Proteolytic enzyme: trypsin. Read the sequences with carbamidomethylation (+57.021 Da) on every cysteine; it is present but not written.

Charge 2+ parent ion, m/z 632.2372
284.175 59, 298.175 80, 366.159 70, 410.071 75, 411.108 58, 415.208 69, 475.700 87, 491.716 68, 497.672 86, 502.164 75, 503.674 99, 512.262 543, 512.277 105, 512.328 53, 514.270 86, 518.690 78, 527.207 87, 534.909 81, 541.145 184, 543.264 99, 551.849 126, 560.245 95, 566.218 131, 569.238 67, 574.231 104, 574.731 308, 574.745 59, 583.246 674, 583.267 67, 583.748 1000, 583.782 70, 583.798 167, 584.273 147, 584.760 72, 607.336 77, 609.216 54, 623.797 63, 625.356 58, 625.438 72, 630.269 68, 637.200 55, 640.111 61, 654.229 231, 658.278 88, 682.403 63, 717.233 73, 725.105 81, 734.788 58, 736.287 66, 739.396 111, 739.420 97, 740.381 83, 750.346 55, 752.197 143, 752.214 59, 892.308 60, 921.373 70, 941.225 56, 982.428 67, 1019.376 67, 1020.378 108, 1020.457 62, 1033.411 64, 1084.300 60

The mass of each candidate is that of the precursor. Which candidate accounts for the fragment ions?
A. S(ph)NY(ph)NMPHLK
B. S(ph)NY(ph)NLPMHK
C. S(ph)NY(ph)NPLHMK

Choose B, S(ph)NY(ph)NLPMHK. Looking at matched b and y ions, we get 4 for A, 8 for B and 5 for C.

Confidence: 99%
Marked peaks:
- y2, 284.18
- y3, 415.21
- y4, 512.26
- y5, 625.36
- y6, 739.40
- y7, 982.43
- y7^2, 491.72
- b5, 752.21
- b4-H3PO4, 541.15
- b5-H3PO4, 654.23
- b8-H3PO4, 1019.38
- precursor-H3PO4^2, 583.25
- internal-PMH, 366.16